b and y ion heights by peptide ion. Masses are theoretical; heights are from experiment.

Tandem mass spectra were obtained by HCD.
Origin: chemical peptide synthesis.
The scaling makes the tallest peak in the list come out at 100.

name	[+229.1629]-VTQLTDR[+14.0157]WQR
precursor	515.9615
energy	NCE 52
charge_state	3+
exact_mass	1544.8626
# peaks
(175.119,100) y(1);(245.132,1) y(3) 2+;(303.178,29) y(2);(329.239,97) b(1);(330.190,16) y(4) 2+;(430.286,70) b(2);(489.257,31) y(3);(558.345,37) b(3);(659.374,2) y(4);(671.429,4) b(4);
(887.504,3) b(6)
//

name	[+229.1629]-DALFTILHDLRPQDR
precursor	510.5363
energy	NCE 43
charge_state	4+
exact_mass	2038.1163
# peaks
(175.119,48) y(1);(258.132,3) y(4) 2+;(290.146,2) y(2);(336.183,2) y(5) 2+;(345.197,39) b(1);(346.181,11) y(8) 3+;(392.725,85) y(6) 2+;(416.234,96) b(2);(450.238,15) y(7) 2+;(515.257,35) y(4);
(518.768,24) y(8) 2+;(529.318,100) b(3);(575.310,25) y(9) 2+;(628.348,5) b(9) 2+;(631.852,10) y(10) 2+;(676.387,32) b(4);(682.376,8) y(11) 2+;(755.910,2) y(12) 2+;(777.434,15) b(5);(784.442,2) y(6);
(890.518,2) b(6)
//

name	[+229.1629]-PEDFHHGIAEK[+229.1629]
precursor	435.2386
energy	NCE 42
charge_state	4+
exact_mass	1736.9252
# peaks
(331.498,7) b(6) 3+;(376.276,100) y(1);(428.214,5) b(5) 2+;(456.266,14) b(2);(496.743,11) b(6) 2+;(505.318,39) y(2);(525.254,36) b(7) 2+;(571.292,76) b(3);(576.355,19) y(3);(718.361,34) b(4);
(746.461,2) y(5);(855.420,41) b(5)
//

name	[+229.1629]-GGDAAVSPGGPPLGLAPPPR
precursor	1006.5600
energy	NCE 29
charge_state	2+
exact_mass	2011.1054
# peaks
(272.172,3) y(2);(287.192,5) b(1);(344.213,4) b(2);(369.224,7) y(3);(459.240,85) b(3);(466.277,63) y(4);(507.808,1) y(10) 2+;(530.277,23) b(4);(537.314,11) y(5);(601.314,66) b(5);
(613.356,2) y(13) 2+;(650.398,2) y(6);(700.383,77) b(6);(707.420,8) y(7);(787.415,81) b(7);(884.468,2) b(8);(917.557,5) y(9);(941.489,7) b(9);(998.510,23) b(10);(1014.609,20) y(10);
(1071.631,9) y(11);(1095.563,3) b(11);(1128.652,12) y(12);(1225.705,100) y(13);(1305.700,5) b(13);(1312.737,86) y(14);(1362.721,4) b(14);(1411.806,30) y(15);(1475.806,12) b(15);(1482.843,18) y(16);
(1546.843,31) b(16);(1553.880,50) y(17);(1643.895,2) b(17);(1668.907,3) y(18);(1725.928,3) y(19);(1838.001,3) b(19)
//

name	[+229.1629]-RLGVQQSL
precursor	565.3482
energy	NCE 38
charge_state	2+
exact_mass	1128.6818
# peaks
(132.102,31) y(1);(219.134,50) y(2);(328.226,14) b(4) 2+;(347.193,7) y(3);(386.271,18) b(1);(392.256,74) b(5) 2+;(456.285,100) b(6) 2+;(475.251,2) y(4);(499.355,2) b(2);(499.801,60) b(7) 2+;
(655.445,15) b(4);(783.504,24) b(5);(911.562,6) b(6);(998.594,2) b(7)
//